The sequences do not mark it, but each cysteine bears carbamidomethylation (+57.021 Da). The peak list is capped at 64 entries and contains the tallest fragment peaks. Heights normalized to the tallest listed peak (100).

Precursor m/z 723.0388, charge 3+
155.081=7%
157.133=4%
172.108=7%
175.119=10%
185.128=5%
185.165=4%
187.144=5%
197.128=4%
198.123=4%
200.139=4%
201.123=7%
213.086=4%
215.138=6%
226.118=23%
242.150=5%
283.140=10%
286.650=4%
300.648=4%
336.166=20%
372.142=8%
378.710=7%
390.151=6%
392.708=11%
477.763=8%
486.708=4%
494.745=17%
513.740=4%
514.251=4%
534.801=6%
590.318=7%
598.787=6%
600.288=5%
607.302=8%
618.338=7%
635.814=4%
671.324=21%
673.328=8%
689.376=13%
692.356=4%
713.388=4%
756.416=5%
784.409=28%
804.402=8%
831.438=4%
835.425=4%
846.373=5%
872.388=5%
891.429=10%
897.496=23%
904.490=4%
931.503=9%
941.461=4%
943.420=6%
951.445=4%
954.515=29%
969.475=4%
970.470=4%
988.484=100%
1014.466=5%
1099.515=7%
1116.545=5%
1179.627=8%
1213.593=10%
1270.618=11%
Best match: HDHPLAILGPQPSDAGWTVR (99%)
Mods: none | Calculated monoisotopic mass: 2166.0970 Da | Mass error: -1.1 ppm | Backbone bonds with an ion: 13 of 19 | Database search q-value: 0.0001 | Precursor neutral mass: 2166.095 Da | Order taken from the database: H1-H3, P4-L5, G16-V19
Labelled peaks:
988.484  y9
954.515  b9
784.409  b7
897.496  b8
226.118  int. PQ
671.324  b6
336.166  b6(2+)
494.745  y9(2+)
689.376  y6
1270.618  y12
392.708  b7(2+)
283.140  int. GPQ
175.119  y1
891.429  y8
1213.593  y11
477.763  b9(2+)
372.142  b3-18
804.402  y7
1179.627  b11
607.302  y11(2+)
618.338  y5
1099.515  y10-17
155.081  int. GP
201.123  int. TV
590.318  b11(2+)
390.151  b3
598.787  y11-17(2+)
1116.545  y10
185.128  int. LA
600.288  b5
756.416  a7
157.133  int. LA-28
198.123  int. PQ-28
300.648  b5(2+)
692.356  y13(2+)
970.470  y9-18
635.814  y12(2+)

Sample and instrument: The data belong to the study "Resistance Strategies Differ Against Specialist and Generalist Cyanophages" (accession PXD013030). Digestion: trypsin. Spectra from Q Exactive, fragmentation method HCD.